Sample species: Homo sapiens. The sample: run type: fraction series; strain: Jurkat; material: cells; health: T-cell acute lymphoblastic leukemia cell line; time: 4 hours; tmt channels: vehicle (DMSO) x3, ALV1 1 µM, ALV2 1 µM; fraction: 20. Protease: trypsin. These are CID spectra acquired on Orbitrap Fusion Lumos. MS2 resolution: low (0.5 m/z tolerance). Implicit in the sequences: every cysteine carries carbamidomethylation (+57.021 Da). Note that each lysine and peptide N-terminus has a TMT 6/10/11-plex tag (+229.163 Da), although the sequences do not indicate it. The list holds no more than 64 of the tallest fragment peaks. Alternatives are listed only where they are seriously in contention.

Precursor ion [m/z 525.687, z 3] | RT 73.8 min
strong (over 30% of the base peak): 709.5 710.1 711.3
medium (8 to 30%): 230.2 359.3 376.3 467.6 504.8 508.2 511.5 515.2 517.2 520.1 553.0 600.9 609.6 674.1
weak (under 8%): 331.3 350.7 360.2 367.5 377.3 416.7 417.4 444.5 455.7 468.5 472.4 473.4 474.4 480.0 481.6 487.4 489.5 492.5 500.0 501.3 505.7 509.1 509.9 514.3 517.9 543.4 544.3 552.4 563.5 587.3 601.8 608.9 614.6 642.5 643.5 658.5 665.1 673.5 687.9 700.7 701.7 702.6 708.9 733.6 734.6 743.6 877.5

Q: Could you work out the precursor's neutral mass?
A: (m/z − 1.00728) × 3 = 1574.039 Da.

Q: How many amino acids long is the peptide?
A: The peptide has 8 residues.

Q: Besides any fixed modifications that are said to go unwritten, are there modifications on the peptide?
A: None.

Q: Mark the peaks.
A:
376.3: y1 +K
733.6: y2 +K
467.6: y4 2+ +TV
517.2: y5 2+ +V
359.3: b1 +E
472.4: b2 +I
543.4: b3 +A
642.5: b4 +V
743.6: b5 +T
508.2: y5-H2O 2+
331.3: a1
520.1: p-H2O 3+
360.2: b1 isotope
377.3: y1 isotope

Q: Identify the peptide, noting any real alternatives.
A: EIAVTVKK
Reliability: high, 98%